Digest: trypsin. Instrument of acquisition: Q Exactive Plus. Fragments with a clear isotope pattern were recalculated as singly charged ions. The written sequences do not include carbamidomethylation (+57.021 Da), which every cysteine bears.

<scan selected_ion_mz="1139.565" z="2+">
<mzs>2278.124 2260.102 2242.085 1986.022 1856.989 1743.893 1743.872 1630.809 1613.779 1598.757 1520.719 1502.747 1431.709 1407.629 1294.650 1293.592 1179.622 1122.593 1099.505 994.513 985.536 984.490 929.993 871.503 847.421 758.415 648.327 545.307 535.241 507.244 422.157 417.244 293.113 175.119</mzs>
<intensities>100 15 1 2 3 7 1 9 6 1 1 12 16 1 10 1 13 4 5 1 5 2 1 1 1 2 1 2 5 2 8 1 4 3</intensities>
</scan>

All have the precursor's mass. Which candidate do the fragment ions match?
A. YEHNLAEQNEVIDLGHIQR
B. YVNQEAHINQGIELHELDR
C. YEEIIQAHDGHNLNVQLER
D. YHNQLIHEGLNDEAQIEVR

Answer: C, YEEIIQAHDGHNLNVQLER.

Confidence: firm, 99%
Peak labels: 175.119 [y_1], 293.113 [b_2], 417.244 [y_3], 422.157 [b_3], 507.244 [a_4], 535.241 [b_4], 545.307 [y_4], 648.327 [b_5], 758.415 [y_6], 847.421 [b_7], 871.503 [y_7], 984.490 [b_8], 985.536 [y_8], 1099.505 [b_9], 1122.593 [y_9], 1179.622 [y_10], 1293.592 [b_11], 1294.650 [y_11], 1407.629 [b_12], 1431.709 [y_12], 1502.747 [y_13], 1520.719 [b_13], 1613.779 [y_14-NH3], 1630.809 [y_14], 1743.893 [y_15], 1856.989 [y_16], 1986.022 [y_17], 2278.124 [p]